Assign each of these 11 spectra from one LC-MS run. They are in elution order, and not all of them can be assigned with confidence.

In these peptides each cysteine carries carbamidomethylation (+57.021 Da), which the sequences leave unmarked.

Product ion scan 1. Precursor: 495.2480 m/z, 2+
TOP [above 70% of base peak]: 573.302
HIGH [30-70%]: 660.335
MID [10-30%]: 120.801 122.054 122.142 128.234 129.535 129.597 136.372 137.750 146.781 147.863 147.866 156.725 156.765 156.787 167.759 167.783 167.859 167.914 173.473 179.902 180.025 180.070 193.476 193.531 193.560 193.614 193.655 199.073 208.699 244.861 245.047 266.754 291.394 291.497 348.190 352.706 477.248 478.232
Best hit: ESLSPQNSK, possible, 55%
Precursor neutral mass: 988.481 Da
Fragment matches:
- y3 +NSK, 348.190
- y5 +PQ, 573.302
- y6 +S, 660.335
- b2-18, 199.073

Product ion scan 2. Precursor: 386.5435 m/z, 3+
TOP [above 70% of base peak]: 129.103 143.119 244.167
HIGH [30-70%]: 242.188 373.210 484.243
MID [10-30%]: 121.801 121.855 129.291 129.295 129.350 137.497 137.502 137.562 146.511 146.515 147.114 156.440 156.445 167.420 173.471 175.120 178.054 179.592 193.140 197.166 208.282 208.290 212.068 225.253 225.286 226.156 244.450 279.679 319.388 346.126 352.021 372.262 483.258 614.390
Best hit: not identified
Precursor neutral mass: 1156.609 Da

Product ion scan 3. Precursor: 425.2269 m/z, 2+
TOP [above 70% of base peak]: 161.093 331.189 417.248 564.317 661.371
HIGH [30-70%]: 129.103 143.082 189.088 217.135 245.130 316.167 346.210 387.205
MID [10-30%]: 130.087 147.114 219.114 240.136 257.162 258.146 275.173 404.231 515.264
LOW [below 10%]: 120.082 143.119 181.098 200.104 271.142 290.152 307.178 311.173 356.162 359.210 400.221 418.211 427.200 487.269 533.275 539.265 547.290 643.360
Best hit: STPFAAQK, confident, 98%
Molecular formula: C38H60N10O12
Calculated monoisotopic mass: 848.4392 Da
Error: +0.0 ppm
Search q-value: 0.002
Taxon: Kuenenia stuttgartiensis
Precursor neutral mass: 848.439 Da
Residues whose order the peaks leave open: S1-T2
Fragment matches:
- y1 +K, 147.114
- y2 +Q, 275.173
- y3 +A, 346.210
- y4 +A, 417.248
- y5 +F, 564.317
- y6 +P, 661.371
- y6^2+, 331.189
- b2 +ST, 189.088
- y1-18, 129.103
- y1-17, 130.087
- y2-18, 257.162
- y4-17, 400.221
- y5-17, 547.290
- a2, 161.093
- a3, 258.146
- internal-AA, 143.082
- internal-AQ, 200.104
- internal-PF-28, 217.135
- internal-FA, 219.114
- internal-PF, 245.130
- internal-AAQ, 271.142
- internal-FAA, 290.152
- internal-PFA, 316.167
- internal-PFAA, 387.205
- internal-FAAQ, 418.211
- internal-PFAAQ, 515.264
- Imm-F, 120.082

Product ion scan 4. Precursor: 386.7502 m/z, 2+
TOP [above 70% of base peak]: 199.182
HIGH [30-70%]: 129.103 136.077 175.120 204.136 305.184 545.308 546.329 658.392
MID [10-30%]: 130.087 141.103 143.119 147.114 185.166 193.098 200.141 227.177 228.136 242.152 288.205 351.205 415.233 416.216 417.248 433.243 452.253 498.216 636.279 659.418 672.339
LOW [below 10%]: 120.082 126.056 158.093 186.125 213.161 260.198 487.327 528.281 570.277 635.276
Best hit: LLIQTGK, probable, 95%
Molecular formula: C35H65N9O10
Calculated monoisotopic mass: 771.4854 Da
Error: +0.5 ppm
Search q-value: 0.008
Taxon: Kuenenia stuttgartiensis
Precursor neutral mass: 771.486 Da
Residues whose order the peaks leave open: none
Fragment matches:
- y1 +K, 147.114
- y2 +G, 204.136
- y3 +T, 305.184
- y4 +Q, 433.243
- y5 +I, 546.329
- y6 +L, 659.418
- b2 +LL, 227.177
- y1-18, 129.103
- y1-17, 130.087
- y2-18, 186.125
- y4-18, 415.233
- y4-17, 416.216
- a2, 199.182
- internal-IQ, 242.152

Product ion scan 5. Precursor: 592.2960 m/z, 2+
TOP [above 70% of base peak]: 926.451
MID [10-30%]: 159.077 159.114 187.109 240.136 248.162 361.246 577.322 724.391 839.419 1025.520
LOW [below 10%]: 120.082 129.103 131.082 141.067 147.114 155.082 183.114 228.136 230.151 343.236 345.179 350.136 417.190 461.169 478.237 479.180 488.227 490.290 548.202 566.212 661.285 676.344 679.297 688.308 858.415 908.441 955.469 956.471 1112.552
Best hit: no reliable match
Precursor neutral mass: 1182.577 Da

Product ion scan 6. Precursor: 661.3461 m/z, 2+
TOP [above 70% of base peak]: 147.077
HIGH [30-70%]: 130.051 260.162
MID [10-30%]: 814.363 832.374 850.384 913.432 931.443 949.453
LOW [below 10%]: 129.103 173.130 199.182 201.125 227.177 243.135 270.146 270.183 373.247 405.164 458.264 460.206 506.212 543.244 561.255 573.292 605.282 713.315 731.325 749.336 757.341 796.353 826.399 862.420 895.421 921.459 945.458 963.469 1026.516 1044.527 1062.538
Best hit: no confident match
Precursor neutral mass: 1320.678 Da

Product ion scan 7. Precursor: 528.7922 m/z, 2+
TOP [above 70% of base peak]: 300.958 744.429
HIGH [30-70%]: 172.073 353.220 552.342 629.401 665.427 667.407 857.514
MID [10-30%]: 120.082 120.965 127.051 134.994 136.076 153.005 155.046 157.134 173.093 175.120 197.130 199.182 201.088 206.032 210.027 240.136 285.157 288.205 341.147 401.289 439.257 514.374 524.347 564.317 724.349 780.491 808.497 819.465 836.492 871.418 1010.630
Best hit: none found
Precursor neutral mass: 1055.570 Da

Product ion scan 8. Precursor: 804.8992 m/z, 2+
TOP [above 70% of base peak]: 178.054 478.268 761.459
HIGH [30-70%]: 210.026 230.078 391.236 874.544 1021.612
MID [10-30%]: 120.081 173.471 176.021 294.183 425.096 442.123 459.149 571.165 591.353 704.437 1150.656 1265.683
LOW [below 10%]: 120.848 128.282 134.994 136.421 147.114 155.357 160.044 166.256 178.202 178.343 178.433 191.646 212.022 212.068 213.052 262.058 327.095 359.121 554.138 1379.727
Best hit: DNNCFAERRSVLK, likely, 65%
Precursor neutral mass: 1607.784 Da
Fragment matches:
- y1 +K, 147.114
- y10, 1265.683
- y11 +N, 1379.727
- b2 +DN, 230.078
- b2-18, 212.068
- b2-17, 213.052
- b3-17, 327.095
- Imm-F, 120.081

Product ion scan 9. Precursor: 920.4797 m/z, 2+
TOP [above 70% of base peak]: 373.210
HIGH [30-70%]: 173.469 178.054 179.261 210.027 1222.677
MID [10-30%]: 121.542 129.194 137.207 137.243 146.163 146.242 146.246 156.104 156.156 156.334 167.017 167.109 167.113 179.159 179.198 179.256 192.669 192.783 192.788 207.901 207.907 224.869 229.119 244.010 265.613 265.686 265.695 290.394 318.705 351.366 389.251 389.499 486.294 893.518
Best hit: IDAGNFTDIFFLLPEK, probable, 90%
Molecular formula: C88H130N18O25
Calculated monoisotopic mass: 1838.9455 Da
Error: -0.3 ppm
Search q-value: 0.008
Precursor neutral mass: 1838.945 Da
Residues whose order the peaks leave open: I1-D2, A3-F6, T7-I9, F10-L12, P14-K16
Fragment matches:
- y3 +PEK, 373.210
- y4 +L, 486.294
- y7 +FFL, 893.518
- y10 +TDI, 1222.677
- b2 +ID, 229.119

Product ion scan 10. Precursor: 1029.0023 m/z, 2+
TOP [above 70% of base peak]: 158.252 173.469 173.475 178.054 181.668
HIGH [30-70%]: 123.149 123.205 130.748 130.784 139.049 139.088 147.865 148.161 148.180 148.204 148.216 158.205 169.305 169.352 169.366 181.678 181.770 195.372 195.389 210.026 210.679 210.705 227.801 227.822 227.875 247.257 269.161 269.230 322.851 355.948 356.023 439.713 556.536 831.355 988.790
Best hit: no reliable match
Precursor neutral mass: 2055.990 Da

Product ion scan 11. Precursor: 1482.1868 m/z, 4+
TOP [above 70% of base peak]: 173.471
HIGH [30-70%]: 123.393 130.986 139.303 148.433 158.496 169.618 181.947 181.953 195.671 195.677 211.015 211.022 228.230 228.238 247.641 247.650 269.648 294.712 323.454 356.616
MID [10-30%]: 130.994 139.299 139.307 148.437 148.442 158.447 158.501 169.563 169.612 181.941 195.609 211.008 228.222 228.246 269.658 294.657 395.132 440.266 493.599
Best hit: unidentified
Precursor neutral mass: 5924.718 Da

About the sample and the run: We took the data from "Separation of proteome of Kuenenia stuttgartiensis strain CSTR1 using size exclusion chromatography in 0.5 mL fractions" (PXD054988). Source species: Candidatus Kuenenia stuttgartensis. Experimental condition: run type: fraction series; strain: CSTR1; material: cell extract; extract: size exclusion fraction F3 (0.5 mL); fraction: F3. Protein cleavage by trypsin. Spectra were acquired by HCD fragmentation; the instrument was Orbitrap Fusion.